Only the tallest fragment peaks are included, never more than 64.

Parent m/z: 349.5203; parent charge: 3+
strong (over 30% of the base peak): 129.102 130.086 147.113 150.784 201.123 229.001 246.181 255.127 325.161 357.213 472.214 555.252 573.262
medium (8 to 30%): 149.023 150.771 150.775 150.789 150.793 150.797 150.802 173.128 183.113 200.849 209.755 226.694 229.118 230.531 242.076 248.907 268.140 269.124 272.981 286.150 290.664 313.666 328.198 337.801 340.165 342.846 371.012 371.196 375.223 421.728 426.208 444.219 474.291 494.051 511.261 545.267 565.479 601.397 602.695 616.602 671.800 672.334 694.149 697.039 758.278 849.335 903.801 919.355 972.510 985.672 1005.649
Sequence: ERGETVEVK
Reliability: firm, 99%
Monoisotopic mass: 1045.5404 Da; Error: -1.3 ppm; Share of listed intensity explained: 41%; Bond coverage: 6 of 8; Protein match: S1 motif domain-containing protein (CHLRE_03g148950v5, A8J2S3); Residues: 89-97; Precursor neutral mass: 1045.539 Da; Order taken from the database: E1-R2, G3-E4
What each peak is: y1-18 = 129.10 | y1-17 = 130.09 | y1 = 147.11 | y2 = 246.18 | b2-18 = 268.14 | b2-17 = 269.12 | b2 = 286.15 | b3-18 = 325.16 | y3-18 = 357.21 | y3 = 375.22 | a4 = 444.22 | b4 = 472.21 | y4 = 474.29 | a5 = 545.27 | b5-18 = 555.25 | b5 = 573.26 | b6 = 672.33

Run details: Material from Chlamydomonas reinhardtii was analysed. Conditions of this sample: material: soluble secretome of mating gametes; extract: SDS-PAGE gel slice, tryptic digest. Proteins were cut into peptides with trypsin. Analysis was carried out on Orbitrap Fusion.